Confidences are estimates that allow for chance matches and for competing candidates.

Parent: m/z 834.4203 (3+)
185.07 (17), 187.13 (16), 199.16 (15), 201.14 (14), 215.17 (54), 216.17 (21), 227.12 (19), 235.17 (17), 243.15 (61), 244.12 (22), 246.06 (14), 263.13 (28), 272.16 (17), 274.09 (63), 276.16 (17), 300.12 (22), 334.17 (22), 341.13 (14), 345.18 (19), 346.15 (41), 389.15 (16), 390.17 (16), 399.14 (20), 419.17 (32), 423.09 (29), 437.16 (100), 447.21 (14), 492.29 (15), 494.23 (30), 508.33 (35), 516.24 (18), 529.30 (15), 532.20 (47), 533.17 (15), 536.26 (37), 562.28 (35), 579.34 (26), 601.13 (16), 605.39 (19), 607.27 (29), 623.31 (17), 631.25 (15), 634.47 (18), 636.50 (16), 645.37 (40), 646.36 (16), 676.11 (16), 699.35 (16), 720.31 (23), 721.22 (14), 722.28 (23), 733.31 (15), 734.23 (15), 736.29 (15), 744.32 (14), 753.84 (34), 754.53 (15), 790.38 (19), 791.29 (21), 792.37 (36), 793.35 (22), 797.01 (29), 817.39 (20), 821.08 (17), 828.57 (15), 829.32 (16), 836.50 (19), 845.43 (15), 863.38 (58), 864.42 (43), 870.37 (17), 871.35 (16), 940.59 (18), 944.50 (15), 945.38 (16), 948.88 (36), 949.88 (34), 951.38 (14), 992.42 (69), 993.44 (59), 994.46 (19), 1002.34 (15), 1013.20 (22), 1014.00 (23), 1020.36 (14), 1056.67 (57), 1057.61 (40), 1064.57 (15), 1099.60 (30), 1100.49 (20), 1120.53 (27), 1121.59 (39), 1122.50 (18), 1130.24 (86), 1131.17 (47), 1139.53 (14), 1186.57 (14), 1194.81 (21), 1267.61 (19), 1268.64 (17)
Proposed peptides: unidentified

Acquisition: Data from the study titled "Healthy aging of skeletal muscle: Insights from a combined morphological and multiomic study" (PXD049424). Source species: Homo sapiens. The protein sample was treated with trypsin for digestion. Which instrument and fragmentation? Orbitrap Fusion Lumos and HCD. MS2 resolution: low (0.5 m/z tolerance).